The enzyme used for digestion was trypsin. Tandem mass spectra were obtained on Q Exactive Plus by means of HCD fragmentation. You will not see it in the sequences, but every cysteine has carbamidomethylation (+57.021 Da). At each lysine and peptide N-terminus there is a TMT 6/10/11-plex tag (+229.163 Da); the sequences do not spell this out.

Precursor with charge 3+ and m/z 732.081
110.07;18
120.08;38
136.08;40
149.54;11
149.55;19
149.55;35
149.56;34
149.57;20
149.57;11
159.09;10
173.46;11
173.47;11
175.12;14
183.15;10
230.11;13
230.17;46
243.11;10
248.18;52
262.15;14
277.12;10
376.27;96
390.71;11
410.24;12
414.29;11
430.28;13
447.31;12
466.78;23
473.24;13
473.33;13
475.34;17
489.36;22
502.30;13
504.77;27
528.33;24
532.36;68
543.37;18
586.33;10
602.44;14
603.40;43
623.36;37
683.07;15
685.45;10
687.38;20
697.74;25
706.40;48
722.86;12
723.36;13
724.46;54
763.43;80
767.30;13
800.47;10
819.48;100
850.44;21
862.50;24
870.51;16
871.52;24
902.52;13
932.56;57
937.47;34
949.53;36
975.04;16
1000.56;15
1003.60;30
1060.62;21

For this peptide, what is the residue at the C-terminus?
Lysine (K).

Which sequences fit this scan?
AIYELLAGNASVCAGVK, confident, 99%

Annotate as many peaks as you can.
136.08 = imm Y, 230.17 = whole tag, 243.11 = int(AGN), 376.27 = y1, 414.29 = b2, 475.34 = y2, 532.36 = y3, 603.40 = y4, 706.40 = b4, 763.43 = y5, 819.48 = b5, 862.50 = y6, 932.56 = b6, 949.53 = y7, 1003.60 = b7, 1060.62 = b8